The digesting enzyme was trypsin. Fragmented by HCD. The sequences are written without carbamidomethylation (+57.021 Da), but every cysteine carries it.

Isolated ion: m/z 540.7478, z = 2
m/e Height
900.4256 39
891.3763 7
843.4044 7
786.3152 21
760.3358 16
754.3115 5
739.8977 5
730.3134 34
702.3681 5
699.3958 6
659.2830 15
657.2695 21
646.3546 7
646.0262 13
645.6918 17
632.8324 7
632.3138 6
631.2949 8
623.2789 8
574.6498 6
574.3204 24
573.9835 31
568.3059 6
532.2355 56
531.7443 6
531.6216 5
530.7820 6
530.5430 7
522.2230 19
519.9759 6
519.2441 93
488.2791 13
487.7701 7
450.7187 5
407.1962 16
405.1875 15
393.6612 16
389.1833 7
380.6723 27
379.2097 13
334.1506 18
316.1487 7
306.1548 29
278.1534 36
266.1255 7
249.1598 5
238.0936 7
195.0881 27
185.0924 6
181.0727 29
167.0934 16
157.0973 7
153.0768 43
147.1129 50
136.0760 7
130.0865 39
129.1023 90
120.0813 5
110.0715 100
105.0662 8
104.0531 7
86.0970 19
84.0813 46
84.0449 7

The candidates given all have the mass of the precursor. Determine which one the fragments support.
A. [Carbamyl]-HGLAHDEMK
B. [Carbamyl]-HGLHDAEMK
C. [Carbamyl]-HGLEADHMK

A
How many b and y ions does each candidate match? 11 for A, 9 for B and 8 for C.

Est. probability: 0.99
Fragment matches:
- immonium E-H2O, 84.0449
- immonium K-NH3, 84.0813
- immonium L/I, 86.0970
- immonium M, 104.0531
- immonium H, 110.0715
- y1-H2O, 129.1023
- y1-NH3, 130.0865
- y1, 147.1129
- a1, 153.0768
- b1, 181.0727
- b2, 238.0936
- y2, 278.1534
- GLAH internal, 379.2097
- y3-H2O, 389.1833
- y3, 407.1962
- y8++, 450.7187
- y4, 522.2230
- precursor-H2O++, 531.7443
- precursor-NH3++, 532.2355
- y5, 659.2830
- y6, 730.3134
- y7, 843.4044
- y8, 900.4256